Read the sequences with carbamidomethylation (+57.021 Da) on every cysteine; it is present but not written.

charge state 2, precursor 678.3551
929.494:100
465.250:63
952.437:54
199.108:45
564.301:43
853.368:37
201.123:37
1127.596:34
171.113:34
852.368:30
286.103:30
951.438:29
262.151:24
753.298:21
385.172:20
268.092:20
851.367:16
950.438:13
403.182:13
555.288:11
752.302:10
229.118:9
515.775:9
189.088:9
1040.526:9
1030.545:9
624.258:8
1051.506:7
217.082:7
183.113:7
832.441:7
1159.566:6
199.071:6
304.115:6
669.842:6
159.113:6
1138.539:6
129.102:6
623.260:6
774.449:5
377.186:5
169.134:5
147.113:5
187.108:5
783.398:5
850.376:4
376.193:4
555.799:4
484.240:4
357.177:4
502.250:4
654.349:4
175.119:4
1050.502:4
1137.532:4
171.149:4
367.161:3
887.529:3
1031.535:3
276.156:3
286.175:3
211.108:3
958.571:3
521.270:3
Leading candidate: EVPTPSQELVEK
Chance of being right: 99%
Alternatives: none found
Calculated monoisotopic mass: 1354.6980 Da; Explained intensity: 37%; Cleavages seen: 6 of 11; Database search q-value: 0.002; Observed mass: 1354.696 Da; Termini: one end was not made by the enzyme; Residues the ladder does not order: E1-V2, S6-V10
Fragment assignments: y1 = 147.11, y2 = 276.16, y7 = 832.44, y8 = 929.49, y8++ = 465.25, y9 = 1030.55, y9++ = 515.78, y10 = 1127.60, y10++ = 564.30, b2 = 229.12, y1-H2O = 129.10, b2-H2O = 211.11, a2 = 201.12, precursor-NH3++ = 669.84, internal PSQELV = 654.35

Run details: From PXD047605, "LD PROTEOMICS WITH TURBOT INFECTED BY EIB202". The sample was sourced from Scophthalmus maximus. Experimental condition: material: liver lipid droplets; time: 48 hours post-injection; treatment: PBS injection (control). Digest: trypsin. The instrument was Q Exactive HF, and the fragmentation method was HCD.